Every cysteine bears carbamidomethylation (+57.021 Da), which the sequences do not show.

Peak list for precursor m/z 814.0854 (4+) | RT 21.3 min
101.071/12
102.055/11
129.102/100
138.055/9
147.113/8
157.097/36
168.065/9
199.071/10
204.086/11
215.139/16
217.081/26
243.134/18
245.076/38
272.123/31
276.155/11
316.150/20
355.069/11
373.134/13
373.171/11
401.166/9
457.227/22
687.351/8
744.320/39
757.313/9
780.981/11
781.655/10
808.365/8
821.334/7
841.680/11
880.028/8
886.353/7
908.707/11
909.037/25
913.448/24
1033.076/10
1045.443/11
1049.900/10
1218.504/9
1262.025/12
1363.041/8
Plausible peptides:
1) GVDEQSDSSEESEEEKPPEEDKEEEEEK at M+1 | 90%
Modified residues: none
Elemental formula: C129H198N32O66
Explained intensity: 50%
Source protein: General transcription factor IIF subunit 1 (GTF2F1, P35269)
Taxon: Homo sapiens
Ion assignments: 129.102 (a2) | 744.320 (y12++) | 157.097 (b2) | 272.123 (b3) | 909.037 (y23+++ isotope) | 373.134 (int(DEQ)) | 101.071 (imm. Q) | 1045.443 (y17++) | 373.171 (a4) | 276.155 (y2) | 908.707 (y23+++) | 102.055 (imm. E) | 401.166 (b4) | 147.113 (y1) | 808.365 (y13++)

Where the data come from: The sample material stems from Homo sapiens. The protein sample was treated with trypsin for digestion. Spectra were acquired by HCD fragmentation.